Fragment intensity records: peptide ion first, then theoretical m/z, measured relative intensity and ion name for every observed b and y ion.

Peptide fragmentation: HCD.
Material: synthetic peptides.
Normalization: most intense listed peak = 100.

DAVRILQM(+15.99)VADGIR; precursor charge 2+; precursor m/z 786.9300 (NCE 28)
175.119 14 y_1
286.140 2 b_3
345.224 100 y_3
442.241 5 b_4
460.251 3 y_4
531.289 4 y_5
557.308 3 b_10^2+
630.357 2 y_6
643.332 4 b_12^2+
729.417 52 y_13^2+
777.392 6 y_7
1018.535 5 y_9
1042.571 2 b_9
1113.609 3 b_10
1131.619 6 y_10
1228.635 61 b_11
1398.741 6 b_13

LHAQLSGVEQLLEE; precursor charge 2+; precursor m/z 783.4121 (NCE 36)
148.060 21 y_1
251.150 44 b_2
277.103 14 y_2
322.187 30 b_3
354.195 7 b_7^2+
390.187 6 y_3
403.730 15 b_8^2+
450.246 49 b_4
468.251 24 b_9^2+
503.271 2 y_4
532.280 10 b_10^2+
563.330 43 b_5
588.822 6 b_11^2+
650.362 26 b_6
707.383 61 b_7
806.452 100 b_8
935.495 58 b_9
1063.553 91 b_10
1176.637 28 b_11
1289.721 4 b_12

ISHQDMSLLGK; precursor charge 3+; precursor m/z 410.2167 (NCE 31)
147.113 39 y_1
159.113 3 y_3^2+
201.123 27 b_2
204.134 100 y_2
215.655 1 y_4^2+
291.138 20 b_5^2+
317.218 77 y_3
338.182 7 b_3
400.174 1 b_7^2+
430.302 23 y_4
466.241 2 b_4
514.763 18 y_9^2+
517.334 51 y_5
558.279 35 y_10^2+
581.268 28 b_5
648.375 9 y_6
712.308 10 b_6
763.402 12 y_7
799.340 21 b_7
891.460 20 y_8
912.424 10 b_8

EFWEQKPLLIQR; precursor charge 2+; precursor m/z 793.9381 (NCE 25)
175.119 8 y_1
277.118 7 b_2
303.178 9 y_2
416.262 9 y_3
434.292 1 y_7^2+
463.198 9 b_3
498.322 3 y_8^2+
529.346 6 y_4
562.843 6 y_9^2+
592.240 13 b_4
642.430 3 y_5
655.883 44 y_10^2+
720.299 12 b_5
729.417 16 y_11^2+
739.482 100 y_6
848.394 6 b_6
867.577 26 y_7
995.636 25 y_8
1058.531 2 b_8
1124.679 14 y_9
1171.615 3 b_9
1284.699 3 b_10
1310.758 4 y_10
1412.757 3 b_11

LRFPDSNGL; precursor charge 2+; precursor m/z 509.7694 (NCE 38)
132.102 52 y_1
189.123 32 y_2
270.192 55 b_2
303.166 2 y_3
417.261 34 b_3
444.222 3 b_8^2+
629.341 100 b_5
716.373 24 b_6
830.416 25 b_7
887.437 22 b_8
905.448 4 y_8

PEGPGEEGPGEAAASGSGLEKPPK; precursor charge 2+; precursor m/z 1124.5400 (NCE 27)
147.113 2 y_1
244.166 8 y_2
284.124 4 b_3
341.218 100 y_3
381.177 1 b_4
438.198 2 b_5
469.313 16 y_4
567.241 16 b_6
598.356 3 y_5
696.284 19 b_7
753.305 7 b_8
768.461 4 y_7
855.493 2 y_8
907.379 2 b_10
912.515 5 y_9
982.982 15 y_21^2+
999.547 9 y_10
1002.961 11 b_22^2+
1011.492 56 y_22^2+
1036.422 9 b_11
1051.487 2 b_23^2+
1070.584 8 y_11
1076.014 7 y_23^2+
1107.459 5 b_12
1141.621 9 y_12
1178.496 6 b_13
1212.658 9 y_13
1249.533 7 b_14
1336.565 4 b_15
1341.701 1 y_14
1398.722 2 y_15
1480.619 3 b_17
1495.775 9 y_16
1537.640 2 b_18
1552.797 16 y_17
1650.724 2 b_19
1681.839 6 y_18
1779.767 6 b_20
1907.862 21 b_21

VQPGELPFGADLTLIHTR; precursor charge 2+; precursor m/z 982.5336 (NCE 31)
175.119 4 y_1
228.134 9 b_2
413.226 8 y_3
670.870 10 y_12^2+
727.412 8 y_13^2+
853.525 11 y_7
868.970 38 y_16^2+
968.552 4 y_8
1096.611 11 y_10
1243.679 8 y_11
1340.732 100 y_12
1453.816 12 y_13
1736.933 19 y_16

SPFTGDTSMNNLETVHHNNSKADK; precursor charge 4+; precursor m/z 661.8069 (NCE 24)
147.113 10 y_1
185.092 11 b_2
332.160 9 b_3
433.208 12 b_4
457.228 4 y_8^2+
498.255 6 y_13^3+
525.757 8 y_9^2+
536.269 6 y_14^3+
574.284 13 y_15^3+
575.292 7 y_10^2+
605.257 6 b_6
617.964 11 y_16^3+
625.815 33 y_11^2+
680.657 5 y_18^3+
690.337 100 y_12^2+
706.304 13 b_7
738.006 13 y_20^3+
746.879 40 y_13^2+
771.689 9 y_21^3+
793.336 24 b_8
803.900 34 y_14^2+
820.712 12 y_22^3+
833.372 8 b_23^3+
860.922 49 y_15^2+
866.386 6 b_16^2+
924.377 10 b_9
926.442 10 y_16^2+
969.958 8 y_17^2+
1038.420 10 b_10